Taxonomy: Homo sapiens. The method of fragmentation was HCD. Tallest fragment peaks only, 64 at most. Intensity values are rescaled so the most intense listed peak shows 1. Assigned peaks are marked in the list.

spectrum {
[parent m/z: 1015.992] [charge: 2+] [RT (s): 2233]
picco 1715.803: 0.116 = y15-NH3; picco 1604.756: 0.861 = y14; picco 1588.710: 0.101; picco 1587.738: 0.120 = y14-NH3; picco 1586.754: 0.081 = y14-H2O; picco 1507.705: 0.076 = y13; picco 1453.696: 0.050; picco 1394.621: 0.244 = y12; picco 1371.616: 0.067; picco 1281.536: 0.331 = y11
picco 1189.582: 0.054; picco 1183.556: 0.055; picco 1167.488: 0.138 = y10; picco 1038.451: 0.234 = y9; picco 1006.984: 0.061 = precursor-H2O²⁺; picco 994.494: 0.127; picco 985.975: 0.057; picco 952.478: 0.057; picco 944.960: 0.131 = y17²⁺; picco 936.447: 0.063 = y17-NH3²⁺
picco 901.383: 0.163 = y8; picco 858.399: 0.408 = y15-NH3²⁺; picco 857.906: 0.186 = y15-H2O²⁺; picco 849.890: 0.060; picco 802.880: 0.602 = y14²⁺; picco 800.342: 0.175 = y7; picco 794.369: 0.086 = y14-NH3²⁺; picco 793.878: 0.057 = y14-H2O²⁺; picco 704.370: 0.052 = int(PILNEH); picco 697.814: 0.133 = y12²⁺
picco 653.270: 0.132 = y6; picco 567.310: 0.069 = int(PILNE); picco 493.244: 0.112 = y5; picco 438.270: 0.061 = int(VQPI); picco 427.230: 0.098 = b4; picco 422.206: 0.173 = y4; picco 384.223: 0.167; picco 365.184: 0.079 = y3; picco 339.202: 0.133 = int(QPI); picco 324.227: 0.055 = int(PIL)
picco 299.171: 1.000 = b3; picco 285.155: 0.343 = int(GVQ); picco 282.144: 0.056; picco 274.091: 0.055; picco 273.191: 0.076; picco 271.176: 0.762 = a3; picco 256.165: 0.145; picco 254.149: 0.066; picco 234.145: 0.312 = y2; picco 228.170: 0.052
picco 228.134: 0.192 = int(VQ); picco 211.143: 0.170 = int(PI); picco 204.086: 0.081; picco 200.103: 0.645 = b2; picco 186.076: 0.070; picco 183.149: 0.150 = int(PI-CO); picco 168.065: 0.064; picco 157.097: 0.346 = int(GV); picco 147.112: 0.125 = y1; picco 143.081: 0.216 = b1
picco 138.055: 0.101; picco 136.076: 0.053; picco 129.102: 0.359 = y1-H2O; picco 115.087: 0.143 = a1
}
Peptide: (carb)-VGVQPILNEHTFC(cam)AGMSK (confident, 99%)
Modifications: carbamylation on the N-terminus and carbamidomethylation on C13; Molecular formula: C87H139N25O27S2; Monoisotopic mass: 2029.9714 Da; Source protein: Haptoglobin (HP, P00738); Location: 328-345; Order not shown by the fragments: none